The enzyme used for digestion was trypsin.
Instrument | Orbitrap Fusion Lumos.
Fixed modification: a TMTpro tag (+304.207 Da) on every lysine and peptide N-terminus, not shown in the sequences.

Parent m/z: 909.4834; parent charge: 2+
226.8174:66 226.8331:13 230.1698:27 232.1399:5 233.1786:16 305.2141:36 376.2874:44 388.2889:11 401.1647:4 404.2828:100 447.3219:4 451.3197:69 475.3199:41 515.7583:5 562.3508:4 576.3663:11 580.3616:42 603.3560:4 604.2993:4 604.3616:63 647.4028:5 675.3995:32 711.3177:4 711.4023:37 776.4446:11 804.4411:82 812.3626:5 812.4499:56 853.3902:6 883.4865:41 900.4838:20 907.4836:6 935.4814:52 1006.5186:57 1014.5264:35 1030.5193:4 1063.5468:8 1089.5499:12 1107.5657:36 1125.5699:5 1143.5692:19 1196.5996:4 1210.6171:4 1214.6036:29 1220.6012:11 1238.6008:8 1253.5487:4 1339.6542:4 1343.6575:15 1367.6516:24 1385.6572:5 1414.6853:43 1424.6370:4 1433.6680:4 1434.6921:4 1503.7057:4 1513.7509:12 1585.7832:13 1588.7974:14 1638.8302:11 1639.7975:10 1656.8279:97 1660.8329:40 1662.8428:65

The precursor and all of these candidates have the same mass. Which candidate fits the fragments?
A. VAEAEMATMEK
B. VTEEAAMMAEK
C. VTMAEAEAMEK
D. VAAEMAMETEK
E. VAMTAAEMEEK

A

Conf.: confident
What each peak is: tag ion at 305.2141 | a1 at 376.2874 | int. AEAE at 401.1647 | b1 at 404.2828 | a2 at 447.3219 | y1 at 451.3197 | b2 at 475.3199 | y2-H2O at 562.3508 | a3 at 576.3663 | y2 at 580.3616 | b3 at 604.3616 | a4 at 647.4028 | b4 at 675.3995 | y3 at 711.4023 | a5 at 776.4446 | b5 at 804.4411 | y4 at 812.4499 | y5 at 883.4865 | precursor-H2O++ at 900.4838 | a6 at 907.4836 | b6 at 935.4814 | b7 at 1006.5186 | y6 at 1014.5264 | b8-H2O at 1089.5499 | b8 at 1107.5657 | y7 at 1143.5692 | y8-H2O at 1196.5996 | a9 at 1210.6171 | y8 at 1214.6036 | b9-H2O at 1220.6012 | b9 at 1238.6008 | a10 at 1339.6542 | y9 at 1343.6575 | b10 at 1367.6516 | y10 at 1414.6853